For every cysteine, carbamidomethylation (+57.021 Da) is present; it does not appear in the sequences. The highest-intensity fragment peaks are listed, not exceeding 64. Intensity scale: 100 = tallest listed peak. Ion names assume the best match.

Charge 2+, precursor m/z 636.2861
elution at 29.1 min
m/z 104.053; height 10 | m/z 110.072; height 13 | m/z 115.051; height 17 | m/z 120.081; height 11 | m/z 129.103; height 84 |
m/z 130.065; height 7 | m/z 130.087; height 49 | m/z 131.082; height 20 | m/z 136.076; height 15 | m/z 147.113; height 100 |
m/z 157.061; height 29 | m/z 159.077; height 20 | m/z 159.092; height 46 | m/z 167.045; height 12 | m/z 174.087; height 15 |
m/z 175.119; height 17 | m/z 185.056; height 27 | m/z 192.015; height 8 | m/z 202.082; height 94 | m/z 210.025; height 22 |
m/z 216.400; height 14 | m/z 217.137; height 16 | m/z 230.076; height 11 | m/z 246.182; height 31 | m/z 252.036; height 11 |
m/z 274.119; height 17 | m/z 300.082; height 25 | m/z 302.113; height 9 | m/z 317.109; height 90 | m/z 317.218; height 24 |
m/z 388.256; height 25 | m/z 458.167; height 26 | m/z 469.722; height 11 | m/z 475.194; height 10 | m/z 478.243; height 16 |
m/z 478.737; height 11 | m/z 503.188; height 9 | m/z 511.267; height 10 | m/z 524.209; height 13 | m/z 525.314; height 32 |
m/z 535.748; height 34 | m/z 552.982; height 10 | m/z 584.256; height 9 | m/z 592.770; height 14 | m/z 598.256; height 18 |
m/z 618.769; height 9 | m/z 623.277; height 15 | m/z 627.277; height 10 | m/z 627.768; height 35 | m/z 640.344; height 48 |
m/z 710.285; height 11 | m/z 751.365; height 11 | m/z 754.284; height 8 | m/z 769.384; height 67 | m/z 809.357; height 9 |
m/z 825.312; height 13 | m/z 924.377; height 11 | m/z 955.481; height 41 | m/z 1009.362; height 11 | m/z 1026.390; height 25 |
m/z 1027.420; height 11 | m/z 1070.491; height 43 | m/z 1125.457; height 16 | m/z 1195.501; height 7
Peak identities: imm(H) 110.072; y1-18 129.103; y1-17 130.087; y1 147.113; imm(W) 159.092; a2 174.087; b2-17 185.056; b2 202.082; internal-ND 230.076; y2 246.182; internal-DW-28 274.119; b3-17 300.082; internal-DW 302.113; b3 317.109; y3 317.218; y4 388.256; y8-17^2 469.722; a4 475.194; b4 503.188; y5 525.314; y9^2 535.748; y10-17^2 584.256; y10^2 592.770; parent-18^2 627.277; parent-17^2 627.768; y6 640.344; y7 769.384; b9-17 1009.362; b9 1026.390; y9 1070.491; b10 1125.457
Possible peptides: {"SNDWEDHAAVK": "confident"}
Molecular formula: C54H78N16O20
Intensity explained: 68%
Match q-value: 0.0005
Protein: Heat shock protein 90 (HSP2, D7FJU9)
Position in protein: 298-308
Taxon: Ectocarpus siliculosus
Specificity: one end was not made by the enzyme

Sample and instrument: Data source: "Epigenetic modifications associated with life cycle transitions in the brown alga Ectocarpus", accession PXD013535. Biological source: Ectocarpus siliculosus. Sample details: strain: Ec32; material: histones from isolated nuclei; extract: acid-extracted histones, SDS-PAGE gel band, protease digest. Digestion protease: trypsin. Acquisition: HCD on Q Exactive HF-X.